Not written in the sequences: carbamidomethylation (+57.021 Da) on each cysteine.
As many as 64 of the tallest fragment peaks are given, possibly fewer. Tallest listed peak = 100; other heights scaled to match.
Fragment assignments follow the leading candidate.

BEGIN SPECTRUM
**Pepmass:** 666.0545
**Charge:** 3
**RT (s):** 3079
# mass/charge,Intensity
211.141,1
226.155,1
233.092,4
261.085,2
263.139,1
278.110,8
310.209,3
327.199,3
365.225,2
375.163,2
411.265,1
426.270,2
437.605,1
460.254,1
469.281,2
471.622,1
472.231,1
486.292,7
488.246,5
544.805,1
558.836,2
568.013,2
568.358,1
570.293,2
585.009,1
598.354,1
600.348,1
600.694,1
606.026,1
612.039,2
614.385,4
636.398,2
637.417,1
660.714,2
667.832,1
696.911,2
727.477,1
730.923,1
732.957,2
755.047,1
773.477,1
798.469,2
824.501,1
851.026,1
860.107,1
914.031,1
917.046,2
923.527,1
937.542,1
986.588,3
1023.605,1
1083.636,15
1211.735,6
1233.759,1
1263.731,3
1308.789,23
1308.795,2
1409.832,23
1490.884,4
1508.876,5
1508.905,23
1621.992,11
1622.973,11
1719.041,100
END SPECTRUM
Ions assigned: 486.29 y4 | 614.39 y5 | 727.48 y6 | 986.59 y9 | 1083.64 y10 | 1211.74 y11 | 1308.79 y12 | 1409.83 y13 | 1508.91 y14 | 1621.99 y15 | 1719.04 y16 | 917.05 y17(2+) | 278.11 b2 | 375.16 b3 | 488.25 b4 | 696.91 y13-NH3(2+) | 1490.88 y14-H2O | 851.03 y16-H2O(2+) | 261.09 b2-NH3 | 570.29 b5-NH3 | 460.25 a4 | 226.16 int. PK | 426.27 int. VTPK | 598.35 int. PGTTLK
Call: YNPLVTPKPGTTLKPELK - 0.99
Formula: C93H154N22O26
Calculated monoisotopic mass: 1995.1405 Da
Precursor mass error: +0.6 ppm
Bonds covered: 12 of 17
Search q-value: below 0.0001
From protein: TonB-linked outer membrane protein, SusC/RagA family (SAMN05444388_10228, A0A1M5IBV6)
Position in protein: 667-684
Species: Flavobacterium johnsoniae
Residues the ladder does not order: G10-T12, P15-K18

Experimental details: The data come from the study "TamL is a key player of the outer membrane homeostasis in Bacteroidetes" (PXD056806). The biological source of the sample is Flavobacterium johnsoniae. Sample details: medium: CYE medium. Enzymatic digestion was performed using trypsin. Data acquired on timsTOF Pro.